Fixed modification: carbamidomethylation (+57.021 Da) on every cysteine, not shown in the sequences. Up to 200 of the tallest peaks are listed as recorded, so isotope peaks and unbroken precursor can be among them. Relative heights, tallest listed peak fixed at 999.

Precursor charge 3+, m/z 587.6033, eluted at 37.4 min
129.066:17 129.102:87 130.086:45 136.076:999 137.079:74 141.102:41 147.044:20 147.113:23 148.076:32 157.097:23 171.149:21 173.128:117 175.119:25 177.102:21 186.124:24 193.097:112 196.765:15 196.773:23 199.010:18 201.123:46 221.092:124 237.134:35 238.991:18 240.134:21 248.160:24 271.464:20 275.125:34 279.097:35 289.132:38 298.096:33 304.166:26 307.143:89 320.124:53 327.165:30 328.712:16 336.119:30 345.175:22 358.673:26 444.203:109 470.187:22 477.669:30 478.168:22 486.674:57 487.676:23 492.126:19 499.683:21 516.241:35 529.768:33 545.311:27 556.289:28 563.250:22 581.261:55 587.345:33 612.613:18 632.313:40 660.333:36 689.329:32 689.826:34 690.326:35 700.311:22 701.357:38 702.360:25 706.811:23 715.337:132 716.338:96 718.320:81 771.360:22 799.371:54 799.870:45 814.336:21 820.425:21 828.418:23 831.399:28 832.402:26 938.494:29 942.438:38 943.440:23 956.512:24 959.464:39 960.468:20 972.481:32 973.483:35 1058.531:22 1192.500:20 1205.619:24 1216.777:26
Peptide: YGYDGFVQLHHHCK
How sure: almost certain
Mods: only the fixed ones; Error: -0.5 ppm; Explained intensity: 60%; Cleavages seen: 11 of 13; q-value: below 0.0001; Protein match: 2-amino-3-carboxymuconate-6-semialdehyde decarboxylase (acmsd, A0A8C4F9M6); Location: 21-34; Order not fixed by the main ion series: D4-F6
Fragment annotation: y1 at 147.11 | y2 at 307.14 | y3 at 444.20 | y4 at 581.26 | y5 at 718.32 | y6 at 831.40 | y7 at 959.46 | y8 at 1058.53 | y8(2+) at 529.77 | y11(2+) at 689.33 | y13(2+) at 799.37 | b2 at 221.09 | y1-H2O at 129.10 | y1-NH3 at 130.09 | y2-H2O at 289.13 | y4-H2O at 563.25 | y7-NH3 at 942.44 | a2 at 193.10 | int HH at 275.13 | int YD at 279.10 | int HC at 298.10 | int GFV at 304.17 | int DGF at 320.12 | int GYD at 336.12 | Y immonium at 136.08 | Y immonium+i at 137.08 | y11(2+)+i at 689.83 | y11(2+)+2i at 690.33 | y13(2+)+i at 799.87 | y6+i at 832.40 | y7-NH3+i at 943.44 | y7+i at 960.47

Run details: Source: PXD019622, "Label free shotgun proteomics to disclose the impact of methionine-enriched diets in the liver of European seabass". The sample comes from Dicentrarchus labrax. Recorded for this sample: material: liver; time: 85 days of feeding. The digesting enzyme was trypsin. Tandem mass spectra were obtained on Q Exactive.